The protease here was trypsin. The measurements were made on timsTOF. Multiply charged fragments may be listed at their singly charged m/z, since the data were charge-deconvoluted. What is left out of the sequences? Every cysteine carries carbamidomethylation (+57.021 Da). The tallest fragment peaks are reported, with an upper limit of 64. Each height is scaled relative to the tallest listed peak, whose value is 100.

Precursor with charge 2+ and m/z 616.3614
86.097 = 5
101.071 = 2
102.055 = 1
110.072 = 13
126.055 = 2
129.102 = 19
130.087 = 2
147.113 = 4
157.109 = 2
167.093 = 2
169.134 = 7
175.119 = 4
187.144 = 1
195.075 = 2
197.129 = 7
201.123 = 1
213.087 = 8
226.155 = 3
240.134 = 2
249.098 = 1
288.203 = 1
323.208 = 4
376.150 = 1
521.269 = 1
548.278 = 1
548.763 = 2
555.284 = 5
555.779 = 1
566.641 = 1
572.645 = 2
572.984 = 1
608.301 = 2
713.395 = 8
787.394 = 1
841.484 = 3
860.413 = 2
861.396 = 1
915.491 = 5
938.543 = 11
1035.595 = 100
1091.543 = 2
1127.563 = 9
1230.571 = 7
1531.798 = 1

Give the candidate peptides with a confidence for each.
{"PVPPKPESKPR": "confident, 99%"}

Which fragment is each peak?
y9 1035.595 | y8 938.543 | y6 713.395 | a2 169.134 | b2 197.129 | y1 175.119 | int. PPK 323.208 | int. PK 226.155 | y7 841.484 | y1-H2O 157.109 | E immonium 102.055

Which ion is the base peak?
It is y9 at m/z 1035.595: the last 9 residues (PPKPESKPR), charge 1+.